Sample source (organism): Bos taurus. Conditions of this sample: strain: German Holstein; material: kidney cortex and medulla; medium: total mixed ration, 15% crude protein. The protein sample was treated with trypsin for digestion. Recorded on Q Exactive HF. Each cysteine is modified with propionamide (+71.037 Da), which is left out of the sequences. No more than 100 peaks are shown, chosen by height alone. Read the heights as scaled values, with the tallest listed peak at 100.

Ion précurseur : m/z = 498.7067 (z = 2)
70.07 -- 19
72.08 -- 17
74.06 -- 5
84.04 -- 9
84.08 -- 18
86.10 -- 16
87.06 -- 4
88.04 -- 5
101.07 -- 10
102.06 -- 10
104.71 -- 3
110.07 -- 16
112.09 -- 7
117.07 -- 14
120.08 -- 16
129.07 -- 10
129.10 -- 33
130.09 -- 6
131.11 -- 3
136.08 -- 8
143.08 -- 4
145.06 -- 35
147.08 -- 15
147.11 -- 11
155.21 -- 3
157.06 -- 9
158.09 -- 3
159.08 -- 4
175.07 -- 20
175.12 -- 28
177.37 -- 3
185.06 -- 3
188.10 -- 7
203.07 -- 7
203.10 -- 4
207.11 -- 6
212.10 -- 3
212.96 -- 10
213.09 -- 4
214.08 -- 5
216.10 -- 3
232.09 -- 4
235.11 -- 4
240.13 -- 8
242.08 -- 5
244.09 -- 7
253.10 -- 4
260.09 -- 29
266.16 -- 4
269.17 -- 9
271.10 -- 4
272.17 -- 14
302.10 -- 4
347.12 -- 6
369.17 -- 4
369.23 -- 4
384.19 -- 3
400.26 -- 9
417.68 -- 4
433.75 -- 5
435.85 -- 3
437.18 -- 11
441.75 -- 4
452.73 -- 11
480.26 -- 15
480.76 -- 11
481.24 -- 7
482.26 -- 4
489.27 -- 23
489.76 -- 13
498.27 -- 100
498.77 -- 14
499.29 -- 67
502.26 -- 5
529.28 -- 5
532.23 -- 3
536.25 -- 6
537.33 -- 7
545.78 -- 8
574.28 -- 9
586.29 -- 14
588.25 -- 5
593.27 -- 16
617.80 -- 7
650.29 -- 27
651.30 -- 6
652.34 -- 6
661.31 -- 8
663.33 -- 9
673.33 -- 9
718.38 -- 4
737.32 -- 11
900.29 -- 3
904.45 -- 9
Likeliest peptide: SGDSGGVM(ox)DR 0.99
Modifications: oxidation on M8
Calculated mass: 995.3978 Da
Precursor error: +1.0 ppm
Bond coverage: 7 of 9
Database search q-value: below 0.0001
Protein match: Peroxisomal ATPase PEX6 (PEX6, A0AAA9S9G0)
Residues whose order the peaks leave open: S1-G2, M8-D9
Fragment ions:
175.12	y1 +R
437.18	y3 +M(ox)D
536.25	y4 +V
593.27	y5 +G
650.29	y6 +G
737.32	y7 +S
369.17	y7^2+
145.06	b2 +SG
260.09	b3 +D
347.12	b4 +S
158.09	y1-NH3
529.28	y5-CH4SO
586.29	y6-CH4SO
673.33	y7-CH4SO
417.68	y8-H2O^2+
242.08	b3-H2O
117.07	a2
232.09	a3
72.08	imm V
88.04	imm D
112.09	imm R-NH3
651.30	y6 isotope